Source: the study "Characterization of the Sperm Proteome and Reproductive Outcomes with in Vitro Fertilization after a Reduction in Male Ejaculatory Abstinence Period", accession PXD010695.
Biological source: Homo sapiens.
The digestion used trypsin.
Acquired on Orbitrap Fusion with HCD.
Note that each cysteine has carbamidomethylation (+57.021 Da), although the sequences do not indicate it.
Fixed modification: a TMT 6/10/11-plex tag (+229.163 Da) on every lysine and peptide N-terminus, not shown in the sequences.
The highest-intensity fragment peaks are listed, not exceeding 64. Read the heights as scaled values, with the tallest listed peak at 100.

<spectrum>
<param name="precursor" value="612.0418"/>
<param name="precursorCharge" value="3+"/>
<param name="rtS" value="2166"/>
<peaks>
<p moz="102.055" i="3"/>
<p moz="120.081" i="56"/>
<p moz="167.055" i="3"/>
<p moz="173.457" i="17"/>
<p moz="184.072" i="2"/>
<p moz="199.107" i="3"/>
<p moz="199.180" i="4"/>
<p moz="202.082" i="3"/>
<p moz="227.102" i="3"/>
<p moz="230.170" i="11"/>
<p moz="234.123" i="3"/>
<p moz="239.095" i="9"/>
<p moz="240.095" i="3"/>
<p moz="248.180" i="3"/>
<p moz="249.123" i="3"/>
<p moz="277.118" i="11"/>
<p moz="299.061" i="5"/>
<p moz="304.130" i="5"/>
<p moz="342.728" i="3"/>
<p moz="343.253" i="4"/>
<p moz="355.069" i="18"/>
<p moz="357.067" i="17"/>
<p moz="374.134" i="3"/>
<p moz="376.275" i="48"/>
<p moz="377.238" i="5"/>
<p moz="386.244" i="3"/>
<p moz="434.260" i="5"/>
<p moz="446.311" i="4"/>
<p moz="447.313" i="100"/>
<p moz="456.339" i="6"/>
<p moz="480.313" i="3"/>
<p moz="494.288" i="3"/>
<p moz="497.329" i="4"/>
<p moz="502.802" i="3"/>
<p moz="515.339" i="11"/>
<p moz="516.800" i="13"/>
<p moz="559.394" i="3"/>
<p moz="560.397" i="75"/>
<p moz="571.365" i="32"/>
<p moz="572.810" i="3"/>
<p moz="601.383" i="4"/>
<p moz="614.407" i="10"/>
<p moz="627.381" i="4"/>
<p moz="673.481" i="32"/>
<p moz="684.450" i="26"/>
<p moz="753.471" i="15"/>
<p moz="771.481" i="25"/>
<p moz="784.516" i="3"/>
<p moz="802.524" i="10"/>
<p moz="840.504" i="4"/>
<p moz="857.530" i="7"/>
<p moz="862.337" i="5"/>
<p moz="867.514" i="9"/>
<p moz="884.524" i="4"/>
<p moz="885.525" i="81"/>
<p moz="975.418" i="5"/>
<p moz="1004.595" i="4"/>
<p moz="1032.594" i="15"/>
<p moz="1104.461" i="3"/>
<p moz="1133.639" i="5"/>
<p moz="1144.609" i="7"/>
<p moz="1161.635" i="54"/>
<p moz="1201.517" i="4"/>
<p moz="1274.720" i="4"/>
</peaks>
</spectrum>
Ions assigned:
ion	m/z
imm(E)	102.055
imm(F)	120.081
int. SN-H2O	184.072
int. SN	202.082
whole tag	230.170
int. FE-CO	249.123
int. FE	277.118
b1	343.253
y1	376.275
y2	447.313
b2	456.339
y3	560.397
b3	571.365
y4	673.481
b4	684.450
b5-H2O	753.471
b5	771.481
y5-H2O	784.516
y5	802.524
a6	857.530
b6-H2O	867.514
b6	885.525
a7	1004.595
b7	1032.594
y8-NH3	1133.639
b8-NH3	1144.609
b8	1161.635
b9	1274.720
Interpretation: ILDLSNFEILAK
Estimated confidence: 99%
Alternative assignments: none
Formula: C80[13C]8H146N16[15N]2O23
Theoretical neutral mass: 1833.1017 Da
Intensity explained: 76%
From protein: Dual E2 ubiquitin-conjugating enzyme/E3 ubiquitin-protein ligase BIRC6 (BIRC6, Q9NR09)
Position in protein: 914-925
Protein's organism: Homo sapiens